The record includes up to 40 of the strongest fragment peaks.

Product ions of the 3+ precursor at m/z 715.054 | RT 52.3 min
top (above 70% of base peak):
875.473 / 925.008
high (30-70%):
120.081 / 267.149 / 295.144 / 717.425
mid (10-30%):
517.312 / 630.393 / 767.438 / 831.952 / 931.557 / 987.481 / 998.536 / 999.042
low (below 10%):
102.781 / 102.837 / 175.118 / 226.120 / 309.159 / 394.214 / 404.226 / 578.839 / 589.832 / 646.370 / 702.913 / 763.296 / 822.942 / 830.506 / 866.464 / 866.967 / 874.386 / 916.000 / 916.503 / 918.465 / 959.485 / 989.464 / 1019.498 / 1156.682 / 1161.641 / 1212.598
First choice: FFVSEEILPQTLSLLQTR plus a sodium ion in place of a proton (+21.982 Da), site not determined
Probability: 90%
Organism: Cellulophaga lytica; Precursor neutral mass: 2142.140 Da
Labelled peaks:
* 175.118 = y1 +R
* 404.226 = y3 +QT
* 517.312 = y4 +L
* 630.393 = y5 +L
* 717.425 = y6 +S
* 830.506 = y7 +L
* 931.557 = y8 +T
* 1156.682 = y10 +PQ
* 578.839 = y10^2
* 767.438 = y13^2 +E[+21.9819]IL
* 831.952 = y14^2 +E
* 875.473 = y15^2 +S
* 925.008 = y16^2 +V
* 998.536 = y17^2 +F
* 295.144 = b2 +FF
* 394.214 = b3 +V
* 874.386 = b7
* 987.481 = b8 +L
* 1212.598 = b10 +PQ
* 822.942 = y14-18^2
* 866.464 = y15-18^2
* 866.967 = y15-17^2
* 916.000 = y16-18^2
* 916.503 = y16-17^2
* 267.149 = a2
* 959.485 = a8
* 226.120 = internal PQ
* 120.081 = immonium F
* 999.042 = y17^2 13C

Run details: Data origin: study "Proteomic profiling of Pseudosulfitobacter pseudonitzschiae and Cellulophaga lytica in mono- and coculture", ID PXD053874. The study covers Cellulophaga lytica and Pseudosulfitobacter pseudonitzschiae. Cells harvested from RMAR agar plates, lysed in SDS/DTT buffer by sonication, digested using protein aggregation capture on microparticles; nano-LC (nLC1000) Orbitrap Exploris 480 data-dependent MS/MS, label-free quantification with MaxQuant. Sample details: material: cells from agar colonies; medium: RMAR agar (1.2% agar). The proteins had been digested by trypsin. Mass spectrometer Orbitrap Exploris 480, fragmentation HCD.